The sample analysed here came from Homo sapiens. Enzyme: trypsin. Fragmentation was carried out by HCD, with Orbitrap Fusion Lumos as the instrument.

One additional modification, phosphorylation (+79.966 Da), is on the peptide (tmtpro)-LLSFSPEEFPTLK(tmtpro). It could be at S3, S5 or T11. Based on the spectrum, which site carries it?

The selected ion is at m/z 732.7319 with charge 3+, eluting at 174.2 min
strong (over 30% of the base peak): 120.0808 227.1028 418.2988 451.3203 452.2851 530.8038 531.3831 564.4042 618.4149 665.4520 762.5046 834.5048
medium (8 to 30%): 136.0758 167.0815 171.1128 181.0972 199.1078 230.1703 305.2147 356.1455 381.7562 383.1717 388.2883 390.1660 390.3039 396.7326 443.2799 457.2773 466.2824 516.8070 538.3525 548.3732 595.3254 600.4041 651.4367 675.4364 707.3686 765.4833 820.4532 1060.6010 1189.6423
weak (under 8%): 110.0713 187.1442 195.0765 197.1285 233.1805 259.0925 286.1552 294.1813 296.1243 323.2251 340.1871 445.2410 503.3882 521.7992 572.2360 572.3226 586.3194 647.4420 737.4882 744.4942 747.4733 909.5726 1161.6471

Agreement with b3 at 618.4149 and b4 at 765.4833 is found for S5 but not for S3. S5 accounts for y4++ at 381.7562, y3 at 665.4520 and y4 at 762.5046, which T11 cannot do. The peptide is (tmtpro)-LLSFS(ph)PEEFPTLK(tmtpro), with the modification on S5.

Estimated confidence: very high
Peak labels:
m/z 120.0808: immonium F
m/z 171.1128: int(PT-CO)
m/z 181.0972: int(PT-H2O)
m/z 199.1078: int(PT)
m/z 227.1028: int(PE)
m/z 259.0925: int(EE)
m/z 305.2147: whole tag
m/z 356.1455: int(PEE)
m/z 381.7562: y4++
m/z 390.3039: a1
m/z 418.2988: b1
m/z 451.3203: y1
m/z 503.3882: a2
m/z 531.3831: b2
m/z 564.4042: y2
m/z 600.4041: b3-H2O
m/z 618.4149: b3
m/z 647.4420: y3-H2O
m/z 665.4520: y3
m/z 737.4882: a4
m/z 744.4942: y4-H2O
m/z 747.4733: b4-H2O
m/z 762.5046: y4
m/z 765.4833: b4
m/z 834.5048: b5-H3PO4
m/z 909.5726: y5
m/z 1060.6010: b7-H3PO4
m/z 1189.6423: b8-H3PO4